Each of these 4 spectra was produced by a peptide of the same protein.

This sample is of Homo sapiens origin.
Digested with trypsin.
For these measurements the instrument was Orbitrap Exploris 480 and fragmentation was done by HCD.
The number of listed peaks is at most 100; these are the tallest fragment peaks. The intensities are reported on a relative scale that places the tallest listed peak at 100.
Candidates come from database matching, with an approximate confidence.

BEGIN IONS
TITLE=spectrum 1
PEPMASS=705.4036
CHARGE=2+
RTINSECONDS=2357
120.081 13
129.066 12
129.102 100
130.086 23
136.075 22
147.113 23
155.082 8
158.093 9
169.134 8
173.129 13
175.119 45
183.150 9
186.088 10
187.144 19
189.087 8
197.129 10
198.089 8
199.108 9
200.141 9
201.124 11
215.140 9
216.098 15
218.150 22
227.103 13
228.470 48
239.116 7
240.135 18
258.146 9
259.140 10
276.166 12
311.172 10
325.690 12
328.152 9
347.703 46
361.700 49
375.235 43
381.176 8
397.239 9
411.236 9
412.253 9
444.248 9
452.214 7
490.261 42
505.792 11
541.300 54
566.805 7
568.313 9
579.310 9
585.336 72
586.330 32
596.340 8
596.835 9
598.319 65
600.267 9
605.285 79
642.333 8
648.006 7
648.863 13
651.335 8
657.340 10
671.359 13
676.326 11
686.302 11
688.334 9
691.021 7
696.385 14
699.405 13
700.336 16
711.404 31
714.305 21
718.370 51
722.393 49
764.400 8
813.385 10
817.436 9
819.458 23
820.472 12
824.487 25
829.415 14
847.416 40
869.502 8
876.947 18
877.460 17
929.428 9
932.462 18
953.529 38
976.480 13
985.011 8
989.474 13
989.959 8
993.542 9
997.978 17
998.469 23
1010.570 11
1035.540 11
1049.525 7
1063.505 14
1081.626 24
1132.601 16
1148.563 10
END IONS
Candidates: {"LSQKELLGPPEAK": "99%"}
Labelled peaks: 147.113 -> y1 +K; 218.150 -> y2 +A; 444.248 -> y4 +PE; 541.300 -> y5 +P; 598.319 -> y6 +G; 711.404 -> y7 +L; 824.487 -> y8 +L; 953.529 -> y9 +E; 1081.626 -> y10 +K; 648.863 -> y12(2+) +SQ; 201.124 -> b2 +LS; 699.405 -> b6; 869.502 -> b8 +LG; 596.835 -> b11(2+) +PPE; 129.102 -> y1-18; 130.086 -> y1-17; 200.141 -> y2-18; 596.340 -> y11-18(2+); 311.172 -> b3-18; 568.313 -> b5-18; 173.129 -> a2; 381.176 -> int(GPPE)

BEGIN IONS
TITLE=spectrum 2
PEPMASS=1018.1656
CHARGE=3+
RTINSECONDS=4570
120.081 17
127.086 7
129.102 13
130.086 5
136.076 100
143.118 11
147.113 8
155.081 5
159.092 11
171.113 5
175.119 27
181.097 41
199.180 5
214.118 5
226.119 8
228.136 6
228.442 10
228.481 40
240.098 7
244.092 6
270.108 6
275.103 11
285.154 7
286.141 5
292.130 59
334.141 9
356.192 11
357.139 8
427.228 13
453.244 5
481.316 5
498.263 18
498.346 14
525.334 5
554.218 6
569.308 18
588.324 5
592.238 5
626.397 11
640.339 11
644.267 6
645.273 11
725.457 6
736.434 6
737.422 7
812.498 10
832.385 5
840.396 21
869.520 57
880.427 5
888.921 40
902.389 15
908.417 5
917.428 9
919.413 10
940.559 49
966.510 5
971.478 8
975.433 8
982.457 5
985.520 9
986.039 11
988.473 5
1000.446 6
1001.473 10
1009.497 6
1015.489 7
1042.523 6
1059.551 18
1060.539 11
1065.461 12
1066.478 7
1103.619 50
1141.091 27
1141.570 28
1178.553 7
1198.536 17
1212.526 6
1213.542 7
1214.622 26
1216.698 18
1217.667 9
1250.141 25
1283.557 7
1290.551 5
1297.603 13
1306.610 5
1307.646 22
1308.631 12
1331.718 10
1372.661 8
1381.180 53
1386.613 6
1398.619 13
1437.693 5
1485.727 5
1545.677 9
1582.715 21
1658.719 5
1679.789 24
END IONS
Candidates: {"YQFDAFYGERSTQQDIYAGSVQPILR": "99%"}
Labelled peaks: 175.119 -> y1 +R; 498.346 -> y4 +PIL; 626.397 -> y5 +Q; 725.457 -> y6 +V; 812.498 -> y7 +S; 869.520 -> y8 +G; 940.559 -> y9 +A; 1103.619 -> y10 +Y; 1216.698 -> y11 +I; 1331.718 -> y12 +D; 966.510 -> y17(2+); 1059.551 -> y19(2+) +GE; 1141.091 -> y20(2+) +Y; 1214.622 -> y21(2+) +F; 1250.141 -> y22(2+) +A; 1307.646 -> y23(2+) +D; 1381.180 -> y24(2+) +F; 292.130 -> b2 +YQ; 554.218 -> b4 +FD; 975.433 -> b16(2+); 481.316 -> y4-17; 1372.661 -> y24-17(2+); 275.103 -> b2-17; 226.119 -> int(QP); 228.136 -> int(VQ); 244.092 -> int(QD); 334.141 -> int(FDA); 120.081 -> F immonium; 136.076 -> Y immonium

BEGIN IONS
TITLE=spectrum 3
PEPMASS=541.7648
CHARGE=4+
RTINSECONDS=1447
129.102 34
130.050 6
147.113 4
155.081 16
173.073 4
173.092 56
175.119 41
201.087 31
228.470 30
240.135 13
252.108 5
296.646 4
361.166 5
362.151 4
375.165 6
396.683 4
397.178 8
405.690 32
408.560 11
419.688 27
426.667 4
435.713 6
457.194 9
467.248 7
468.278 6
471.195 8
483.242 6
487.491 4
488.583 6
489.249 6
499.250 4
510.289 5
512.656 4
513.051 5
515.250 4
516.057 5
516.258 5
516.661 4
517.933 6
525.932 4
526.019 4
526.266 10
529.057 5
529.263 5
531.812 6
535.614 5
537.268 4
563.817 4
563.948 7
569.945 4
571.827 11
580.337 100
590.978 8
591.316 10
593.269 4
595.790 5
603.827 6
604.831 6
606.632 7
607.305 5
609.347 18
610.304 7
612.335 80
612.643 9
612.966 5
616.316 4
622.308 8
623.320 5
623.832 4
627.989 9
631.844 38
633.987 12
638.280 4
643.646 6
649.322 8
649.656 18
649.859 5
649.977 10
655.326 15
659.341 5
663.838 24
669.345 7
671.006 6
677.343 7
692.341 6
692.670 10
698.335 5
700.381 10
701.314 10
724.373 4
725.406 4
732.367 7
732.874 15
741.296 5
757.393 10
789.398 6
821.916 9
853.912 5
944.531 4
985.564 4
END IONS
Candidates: {"AEEKENHCPTM[+15.9949]LRPLSHR": "99%"}
Labelled peaks: 175.119 -> y1 +R; 609.347 -> y5; 563.817 -> y9(2+); 612.335 -> y10(2+) +P; 408.560 -> y10(3+); 663.838 -> y11(2+) +C; 732.367 -> y12(2+) +H; 488.583 -> y12(3+); 789.398 -> y13(2+) +N; 853.912 -> y14(2+) +E; 655.326 -> y16(3+) +EK; 698.335 -> y17(3+) +E; 201.087 -> b2 +AE; 701.314 -> b6; 419.688 -> b7(2+) +H; 471.195 -> b8(2+) +C; 531.812 -> y9-64(2+); 580.337 -> y10-64(2+); 603.827 -> y10-17(2+); 631.844 -> y11-64(2+); 757.393 -> y13-64(2+); 821.916 -> y14-64(2+); 173.092 -> a2; 537.268 -> parent-18(4+)

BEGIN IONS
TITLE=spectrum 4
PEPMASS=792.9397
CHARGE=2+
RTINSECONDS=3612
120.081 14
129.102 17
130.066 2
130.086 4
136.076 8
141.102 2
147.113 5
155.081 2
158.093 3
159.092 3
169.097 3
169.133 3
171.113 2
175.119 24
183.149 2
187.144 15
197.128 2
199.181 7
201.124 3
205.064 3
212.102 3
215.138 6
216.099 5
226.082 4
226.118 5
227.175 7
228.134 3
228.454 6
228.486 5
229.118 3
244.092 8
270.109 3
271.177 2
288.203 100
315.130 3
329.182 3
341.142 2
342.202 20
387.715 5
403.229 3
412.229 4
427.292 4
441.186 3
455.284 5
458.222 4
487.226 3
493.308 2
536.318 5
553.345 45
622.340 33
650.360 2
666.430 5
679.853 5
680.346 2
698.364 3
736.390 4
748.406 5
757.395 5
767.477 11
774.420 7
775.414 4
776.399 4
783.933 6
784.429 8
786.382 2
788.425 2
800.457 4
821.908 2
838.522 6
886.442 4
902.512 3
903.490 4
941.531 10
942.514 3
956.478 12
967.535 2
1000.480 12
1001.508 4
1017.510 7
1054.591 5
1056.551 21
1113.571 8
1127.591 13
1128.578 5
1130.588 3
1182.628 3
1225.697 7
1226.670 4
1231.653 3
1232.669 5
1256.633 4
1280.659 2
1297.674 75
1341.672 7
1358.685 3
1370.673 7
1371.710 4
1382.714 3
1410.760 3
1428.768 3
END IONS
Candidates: {"ILDLLNEGSARDLR": "99%"}
Labelled peaks: 175.119 -> y1 +R; 288.203 -> y2 +L; 403.229 -> y3 +D; 774.420 -> y7; 387.715 -> y7(2+); 1017.510 -> y9 +NE; 1130.588 -> y10 +L; 622.340 -> y11(2+) +L; 1358.685 -> y12 +D; 679.853 -> y12(2+); 736.390 -> y13(2+) +L; 227.175 -> b2 +IL; 342.202 -> b3 +D; 455.284 -> b4 +L; 1297.674 -> b12; 1410.760 -> b13 +L; 158.093 -> y1-17; 271.177 -> y2-17; 757.395 -> y7-17; 886.442 -> y8-17; 1000.480 -> y9-17; 1113.571 -> y10-17; 1341.672 -> y12-17; 1280.659 -> b12-17; 199.181 -> a2; 427.292 -> a4; 783.933 -> parent-18(2+); 784.429 -> parent-17(2+); 201.124 -> int(LD-28); 216.099 -> int(GSA); 226.082 -> int(NE-18); 228.134 -> int(LN); 229.118 -> int(LD); 244.092 -> int(NE)

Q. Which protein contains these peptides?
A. Kinesin-like protein KIF22 (KIF22, Q14807).

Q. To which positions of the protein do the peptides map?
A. YQFDAFYGERSTQQDIYAGSVQPILR (88-113), LSQKELLGPPEAK (388-400), AEEKENHCPTMLRPLSHR (501-518), ILDLLNEGSARDLR (592-605).

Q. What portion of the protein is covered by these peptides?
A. Coverage: 71 of 665 residues, 11%.